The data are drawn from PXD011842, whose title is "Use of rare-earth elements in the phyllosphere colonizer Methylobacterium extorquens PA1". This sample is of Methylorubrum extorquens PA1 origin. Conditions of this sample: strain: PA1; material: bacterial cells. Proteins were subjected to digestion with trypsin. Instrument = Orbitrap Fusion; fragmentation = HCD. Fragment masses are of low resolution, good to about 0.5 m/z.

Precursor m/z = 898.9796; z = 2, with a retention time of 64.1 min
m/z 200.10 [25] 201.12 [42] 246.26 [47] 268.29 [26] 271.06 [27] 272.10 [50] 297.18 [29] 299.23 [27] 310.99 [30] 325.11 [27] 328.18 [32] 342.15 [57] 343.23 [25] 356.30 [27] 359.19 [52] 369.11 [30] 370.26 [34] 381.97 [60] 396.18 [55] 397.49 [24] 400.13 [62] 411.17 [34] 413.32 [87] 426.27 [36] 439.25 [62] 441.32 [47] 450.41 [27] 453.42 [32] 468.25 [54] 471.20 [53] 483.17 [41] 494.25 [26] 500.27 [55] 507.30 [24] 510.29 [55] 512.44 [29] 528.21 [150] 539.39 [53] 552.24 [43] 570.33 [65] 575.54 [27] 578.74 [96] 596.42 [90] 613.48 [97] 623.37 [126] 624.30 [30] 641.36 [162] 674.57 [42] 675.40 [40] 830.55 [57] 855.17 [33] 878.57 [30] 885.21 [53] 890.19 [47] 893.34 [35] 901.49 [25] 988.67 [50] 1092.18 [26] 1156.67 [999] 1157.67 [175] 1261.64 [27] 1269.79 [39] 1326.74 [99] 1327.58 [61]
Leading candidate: AEAAGAGLPASAGVVTDIAR (confident)
Modifications: none; Chemical formula: C76H129N23O27; Monoisotopic mass: 1795.9428 Da; Intensity explained: 60%; Measured neutral mass: 1795.945 Da
Matched peaks: 246.26 -> y2 +AR, 359.19 -> y3 +I, 830.55 -> y8, 901.49 -> y9 +A, 988.67 -> y10 +S, 1156.67 -> y12 +PA, 578.74 -> y12(2+), 1269.79 -> y13 +L, 1326.74 -> y14 +G, 201.12 -> b2 +AE, 272.10 -> b3 +A, 400.13 -> b5 +AG, 471.20 -> b6 +A, 528.21 -> b7 +G, 641.36 -> b8 +L, 342.15 -> y3-NH3, 325.11 -> b4-H2O, 510.29 -> b7-H2O, 623.37 -> b8-H2O, 500.27 -> a7, 1157.67 -> y12 M+1, 1327.58 -> y14 M+1